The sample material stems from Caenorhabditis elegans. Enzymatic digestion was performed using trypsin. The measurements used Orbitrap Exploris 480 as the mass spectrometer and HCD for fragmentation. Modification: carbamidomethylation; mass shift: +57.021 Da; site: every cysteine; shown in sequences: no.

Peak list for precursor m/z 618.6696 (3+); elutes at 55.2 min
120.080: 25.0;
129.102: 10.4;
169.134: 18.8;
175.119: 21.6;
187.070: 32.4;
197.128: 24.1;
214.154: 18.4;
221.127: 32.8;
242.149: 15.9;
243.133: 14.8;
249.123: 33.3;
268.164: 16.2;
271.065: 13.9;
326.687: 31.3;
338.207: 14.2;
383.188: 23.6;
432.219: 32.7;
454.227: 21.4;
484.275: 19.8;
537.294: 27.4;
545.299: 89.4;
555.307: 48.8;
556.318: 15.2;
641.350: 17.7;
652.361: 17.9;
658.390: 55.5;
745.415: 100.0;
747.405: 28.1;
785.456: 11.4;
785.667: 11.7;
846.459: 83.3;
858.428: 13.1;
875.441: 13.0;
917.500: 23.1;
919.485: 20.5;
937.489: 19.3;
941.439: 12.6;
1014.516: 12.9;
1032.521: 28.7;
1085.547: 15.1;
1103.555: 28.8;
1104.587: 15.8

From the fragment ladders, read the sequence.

The neutral mass calculated from the precursor m/z 618.6696 and charge 3+ is 1852.987 Da.

Series: y; read from: C-terminus; start: water plus a proton (19.018):
y1 175.119: +156.101 = R
y3 432.219: +257.100 = tentatively A + W, or C(+57.02) + P, or E + Q, order unknown
y4 545.299: +113.080 = L/I
y5 658.390: +113.091 = L/I
y6 745.415: +87.025 = S
y7 846.459: +101.044 = T
y8 917.500: +71.041 = A
y9 1032.521: +115.021 = D
y10 1103.555: +71.034 = A
Last y ion to MH+: 750.44 = a gap, not read here

b series read N-terminus first; origin at a proton (1.007):
b2 242.149: +241.142 = tentatively L/I + Q, order unknown
b4 484.275: +242.126 = tentatively E + L/I, or K + N, order unknown
b5 555.307: +71.032 = A
b6 652.361: +97.054 = P
b(n) 937.489: +285.128 = tentatively E + R, or V + W, order unknown

Between the cleavages of b 652.361 and y 1103.555, by the precursor mass: 99.09 = V

Partial sequence: <gap 241.142><gap 242.126>APVADATSLL<gap 257.100>R. Read L as L or I.

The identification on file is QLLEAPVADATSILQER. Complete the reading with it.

241.142 Da is QL, whose residues add up to 241.143.
242.126 Da is LE, whose residues add up to 242.127.
257.100 Da is QE, whose residues add up to 257.101.
Calculated mass 1852.989 Da; observed 1852.987 Da.

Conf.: firm
Annotation:
745.415,y6
545.299,y4
846.459,y7
658.390,y5
555.307,b5
432.219,y3
187.070,int(AD)
1103.555,y10
1032.521,y9
537.294,b5-H2O
197.128,int(PV)
383.188,int(PVAD)
917.500,y8
175.119,y1
454.227,int(PVADA)
919.485,b9-H2O
484.275,b4
937.489,b9
169.134,int(PV-CO)
214.154,a2
652.361,b6
641.350,y5-NH3
268.164,int(APV)
242.149,b2
1085.547,y10-H2O
243.133,int(LE)
338.207,b3-NH3
1014.516,y9-H2O